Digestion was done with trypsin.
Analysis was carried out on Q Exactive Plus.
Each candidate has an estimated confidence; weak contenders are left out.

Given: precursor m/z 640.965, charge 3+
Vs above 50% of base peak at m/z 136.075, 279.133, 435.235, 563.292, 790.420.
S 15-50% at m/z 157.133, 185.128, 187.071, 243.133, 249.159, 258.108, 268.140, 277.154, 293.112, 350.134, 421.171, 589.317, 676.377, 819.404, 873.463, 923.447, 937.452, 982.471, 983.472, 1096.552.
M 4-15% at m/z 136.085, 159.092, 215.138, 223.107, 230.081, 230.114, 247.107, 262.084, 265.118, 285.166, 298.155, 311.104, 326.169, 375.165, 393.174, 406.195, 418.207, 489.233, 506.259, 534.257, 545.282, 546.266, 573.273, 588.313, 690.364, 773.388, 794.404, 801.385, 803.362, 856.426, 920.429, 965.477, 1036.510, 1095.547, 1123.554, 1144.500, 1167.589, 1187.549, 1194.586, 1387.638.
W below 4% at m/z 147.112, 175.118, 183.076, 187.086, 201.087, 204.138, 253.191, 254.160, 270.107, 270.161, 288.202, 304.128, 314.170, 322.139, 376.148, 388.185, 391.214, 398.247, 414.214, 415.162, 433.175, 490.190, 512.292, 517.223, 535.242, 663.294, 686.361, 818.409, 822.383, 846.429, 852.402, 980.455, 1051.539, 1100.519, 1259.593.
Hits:
  AGEYIEASYM(ox)NLQRPY	very high
Mods: oxidation on M10 | Calculated monoisotopic mass: 1919.8724 Da | Matched intensity: 67% | Measured neutral mass: 1919.873 Da | Peptide ends: one end was not made by the enzyme
Annotated peaks: imm Y at 136.075, y4 at 563.292, y6 at 790.420, y2 at 279.133, y3 at 435.235, b3 at 258.108, int. YI-CO at 249.159, y5 at 676.377, y7 at 937.452, b4 at 421.171, int. EY at 293.112, int. GEY at 350.134, int. GE at 187.071, int. YI at 277.154, int. IE at 243.133, y7-CH4SO at 873.463, y4-NH3 at 546.266, int. QR at 285.166, a4 at 393.174, a5 at 506.259, y6-NH3 at 773.388, int. EY-CO at 265.118, y7-NH3 at 920.429, y9-CH4SO at 1123.554, int. EYI at 406.195, b5 at 534.257, int. IE-CO at 215.138, a3 at 230.114, int. M(ox)N at 262.084, y10-CH4SO at 1194.586, y11 at 1387.638, b8-H2O at 803.362, y9 at 1187.549, y4-H2O at 545.282, int. YM(ox) at 311.104, y3-NH3 at 418.207, b6 at 663.294, int. ASY at 322.139, int. EYI-H2O at 388.185, int. ASY-H2O at 304.128, y8 at 1100.519, int. RP at 254.160, int. EA at 201.087, int. IEA at 314.170, int. NLQR at 512.292, int. EA-H2O at 183.076, int. EYIE at 535.242